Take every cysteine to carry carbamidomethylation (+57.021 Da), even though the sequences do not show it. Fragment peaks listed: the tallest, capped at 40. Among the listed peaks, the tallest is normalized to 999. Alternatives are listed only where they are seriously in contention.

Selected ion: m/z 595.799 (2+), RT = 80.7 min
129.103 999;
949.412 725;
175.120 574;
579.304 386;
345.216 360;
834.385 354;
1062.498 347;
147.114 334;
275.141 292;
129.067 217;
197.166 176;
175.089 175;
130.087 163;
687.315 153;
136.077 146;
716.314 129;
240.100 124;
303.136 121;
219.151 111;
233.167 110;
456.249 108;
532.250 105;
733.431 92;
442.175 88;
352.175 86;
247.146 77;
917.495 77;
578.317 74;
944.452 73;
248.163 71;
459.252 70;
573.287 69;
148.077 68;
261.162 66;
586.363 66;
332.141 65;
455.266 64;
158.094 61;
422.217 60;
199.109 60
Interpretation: KIDFSYFDR
Match confidence: 99%
Could also be: none in contention
Intensity explained: 31%
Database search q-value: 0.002
Precursor neutral mass: 1189.583 Da
Order not fixed by the main ion series: S5-D8
Peak assignments:
Imm-Y	136.077
y(1)-NH3	158.094
y(1)	175.120
y(5)	687.315
y(6)	834.385
y(7)	949.412
y(8)	1062.498

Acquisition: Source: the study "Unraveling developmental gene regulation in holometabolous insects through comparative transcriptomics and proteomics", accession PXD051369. Sample species: Bombyx mori. The sample: material: whole animal; time: egg, freshly laid (white); stage: egg. Digest: trypsin. Data were collected with HCD fragmentation on Orbitrap Exploris 480.